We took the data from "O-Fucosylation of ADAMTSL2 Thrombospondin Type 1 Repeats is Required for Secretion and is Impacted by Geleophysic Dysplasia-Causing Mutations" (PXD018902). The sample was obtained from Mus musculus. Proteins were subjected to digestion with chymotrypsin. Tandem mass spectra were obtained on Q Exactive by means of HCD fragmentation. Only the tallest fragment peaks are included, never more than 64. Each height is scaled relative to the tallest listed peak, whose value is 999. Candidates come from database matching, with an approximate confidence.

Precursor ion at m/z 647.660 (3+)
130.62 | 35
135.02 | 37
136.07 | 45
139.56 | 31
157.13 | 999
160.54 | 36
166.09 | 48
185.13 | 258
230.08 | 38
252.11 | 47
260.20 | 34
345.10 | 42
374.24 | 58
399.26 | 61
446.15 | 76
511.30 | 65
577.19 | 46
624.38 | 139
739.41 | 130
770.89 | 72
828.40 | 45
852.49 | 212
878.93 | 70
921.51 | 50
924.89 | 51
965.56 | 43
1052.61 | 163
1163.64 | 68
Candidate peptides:
#1 AITDNDMQSILDLHNKL [almost certain, 99%]
Monoisotopic mass: 1939.9673 Da
Cleavages seen: 10 of 16
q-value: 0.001
Organism: Mus musculus
Observed mass: 1939.958 Da
Stretches of unproven order: A1-I2, N5-Q8, S9-I10, K16-L17
Identified fragments:
  260.20 y2 +KL
  374.24 y3 +N
  511.30 y4 +H
  624.38 y5 +L
  739.41 y6 +D
  852.49 y7 +L
  1052.61 y9 +SI
  770.89 y13(2+)
  828.40 y14(2+) +D
  878.93 y15(2+) +T
  185.13 b2 +AI
  1163.64 y10-NH3
  157.13 a2
  230.08 internal-DN
  252.11 internal-HN
  345.10 internal-DND
  446.15 internal-TDND